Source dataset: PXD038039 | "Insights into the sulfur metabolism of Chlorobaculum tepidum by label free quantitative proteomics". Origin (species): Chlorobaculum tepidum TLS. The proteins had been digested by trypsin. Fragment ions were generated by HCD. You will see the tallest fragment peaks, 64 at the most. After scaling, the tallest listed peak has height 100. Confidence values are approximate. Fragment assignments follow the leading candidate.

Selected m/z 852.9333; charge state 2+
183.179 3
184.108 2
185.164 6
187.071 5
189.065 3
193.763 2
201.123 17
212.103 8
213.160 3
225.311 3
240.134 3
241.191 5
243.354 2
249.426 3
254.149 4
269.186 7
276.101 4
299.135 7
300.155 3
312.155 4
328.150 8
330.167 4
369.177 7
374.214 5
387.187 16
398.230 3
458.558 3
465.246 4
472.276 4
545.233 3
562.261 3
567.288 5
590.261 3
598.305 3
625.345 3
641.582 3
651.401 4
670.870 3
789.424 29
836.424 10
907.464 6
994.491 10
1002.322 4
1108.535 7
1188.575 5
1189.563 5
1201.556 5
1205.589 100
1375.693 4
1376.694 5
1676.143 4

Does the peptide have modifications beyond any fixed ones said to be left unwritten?
Nope.

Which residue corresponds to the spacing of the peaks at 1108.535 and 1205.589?
That is a gap of 97.054, so it matches proline (P) (residue mass 97.053).

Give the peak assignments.
374.214 is y3 +QAR; 836.424 is y7; 907.464 is y8 +A; 994.491 is y9 +S; 1108.535 is y10 +N; 1205.589 is y11 +P; 1375.693 is y13 +GI; 201.123 is b2 +SI; 330.167 is b3 +E; 387.187 is b4 +G; 312.155 is b3-H2O; 369.177 is b4-H2O; 184.108 is int(PN-CO); 187.071 is int(EG); 212.103 is int(PN); 299.135 is int(PNS); 300.155 is int(IEG); 1376.694 is y13+i

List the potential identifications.
SIEGIPNSAGYIEQAR [confident]

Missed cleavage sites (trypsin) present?
No site was missed.